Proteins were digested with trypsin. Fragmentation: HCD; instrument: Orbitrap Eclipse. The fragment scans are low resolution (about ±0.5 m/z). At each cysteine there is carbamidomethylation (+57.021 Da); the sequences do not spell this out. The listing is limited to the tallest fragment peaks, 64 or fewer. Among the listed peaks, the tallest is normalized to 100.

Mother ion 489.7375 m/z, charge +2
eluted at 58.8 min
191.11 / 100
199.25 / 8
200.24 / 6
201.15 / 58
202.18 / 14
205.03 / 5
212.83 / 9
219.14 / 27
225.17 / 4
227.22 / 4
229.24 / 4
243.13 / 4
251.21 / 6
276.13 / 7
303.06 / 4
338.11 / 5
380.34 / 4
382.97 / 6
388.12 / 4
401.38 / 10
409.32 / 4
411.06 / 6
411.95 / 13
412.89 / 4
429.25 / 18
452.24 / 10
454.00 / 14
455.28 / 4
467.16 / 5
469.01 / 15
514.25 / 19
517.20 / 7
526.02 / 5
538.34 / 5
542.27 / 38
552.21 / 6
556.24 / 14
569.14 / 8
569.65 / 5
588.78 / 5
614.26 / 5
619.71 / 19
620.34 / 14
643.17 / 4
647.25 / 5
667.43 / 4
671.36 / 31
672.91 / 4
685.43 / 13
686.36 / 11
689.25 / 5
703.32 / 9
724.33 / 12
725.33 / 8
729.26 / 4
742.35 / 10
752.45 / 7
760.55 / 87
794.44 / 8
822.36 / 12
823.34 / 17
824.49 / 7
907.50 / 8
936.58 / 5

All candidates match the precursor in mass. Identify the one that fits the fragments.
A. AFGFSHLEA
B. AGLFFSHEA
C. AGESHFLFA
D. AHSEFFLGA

Which one? A, AFGFSHLEA.

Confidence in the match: high
What each peak is: 556.24 [y5], 703.32 [y6], 760.55 [y7], 907.50 [y8], 276.13 [b3], 647.25 [b6], 538.34 [y5-H2O], 685.43 [y6-H2O], 201.15 [b2-H2O], 191.11 [a2], 219.14 [y2 or b2], 742.35 [b7-H2O or y7-H2O]